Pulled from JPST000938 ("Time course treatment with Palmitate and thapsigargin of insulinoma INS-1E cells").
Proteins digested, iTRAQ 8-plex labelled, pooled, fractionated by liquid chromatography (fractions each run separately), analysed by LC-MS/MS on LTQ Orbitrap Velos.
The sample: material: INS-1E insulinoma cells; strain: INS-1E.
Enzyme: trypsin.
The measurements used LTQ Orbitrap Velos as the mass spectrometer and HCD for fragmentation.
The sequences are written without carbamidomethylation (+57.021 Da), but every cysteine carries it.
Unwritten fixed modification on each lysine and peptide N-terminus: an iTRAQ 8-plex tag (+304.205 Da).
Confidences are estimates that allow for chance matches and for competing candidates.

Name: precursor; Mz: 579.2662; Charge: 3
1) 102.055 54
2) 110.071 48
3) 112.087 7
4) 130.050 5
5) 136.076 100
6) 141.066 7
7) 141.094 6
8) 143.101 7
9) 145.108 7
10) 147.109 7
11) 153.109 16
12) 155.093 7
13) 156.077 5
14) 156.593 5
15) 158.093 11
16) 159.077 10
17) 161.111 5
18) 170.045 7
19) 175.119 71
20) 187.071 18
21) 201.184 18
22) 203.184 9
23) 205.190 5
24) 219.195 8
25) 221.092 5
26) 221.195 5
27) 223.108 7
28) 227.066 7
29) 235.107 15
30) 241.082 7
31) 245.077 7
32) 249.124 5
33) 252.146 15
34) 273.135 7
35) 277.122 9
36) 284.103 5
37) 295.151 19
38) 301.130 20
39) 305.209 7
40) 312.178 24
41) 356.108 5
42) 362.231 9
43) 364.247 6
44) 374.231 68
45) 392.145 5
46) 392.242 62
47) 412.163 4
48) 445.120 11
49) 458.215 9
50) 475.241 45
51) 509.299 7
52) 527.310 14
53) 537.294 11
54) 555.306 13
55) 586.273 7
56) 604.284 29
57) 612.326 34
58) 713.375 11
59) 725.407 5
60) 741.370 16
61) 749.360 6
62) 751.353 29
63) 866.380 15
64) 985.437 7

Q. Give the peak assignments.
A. 136.08 -> imm Y, 175.12 -> y1, 392.24 -> b1, 102.06 -> imm E, 110.07 -> imm H, 475.24 -> y3, 612.33 -> b3, 604.28 -> y4, 751.35 -> y5, 312.18 -> y2, 301.13 -> int. YH, 295.15 -> y2-NH3, 187.07 -> int. GE, 741.37 -> b4, 866.38 -> y6, 527.31 -> a2, 555.31 -> b2, 537.29 -> b2-H2O, 713.38 -> a4, 158.09 -> y1-NH3, 159.08 -> int. GE-CO, 277.12 -> int. FE, 458.22 -> y3-NH3, 227.07 -> int. ED-H2O, 273.14 -> int. YH-CO, 985.44 -> b6, 305.21 -> tag ion, 586.27 -> y4-H2O, 112.09 -> imm R-NH3, 245.08 -> int. ED, 364.25 -> a1, 221.09 -> int. YG, 249.12 -> int. FE-CO, 156.59 -> y2++, 392.15 -> int. EDF

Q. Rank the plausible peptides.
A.
1. SYGEEDFEYHR (99%)

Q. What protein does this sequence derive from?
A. Anion exchange protein 2 (Slc4a2, P23347, Rattus norvegicus), residues 65 to 75 (not unique: other genes encoding it, 1).

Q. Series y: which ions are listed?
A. y1, y2, y3, y4, y5 and y6.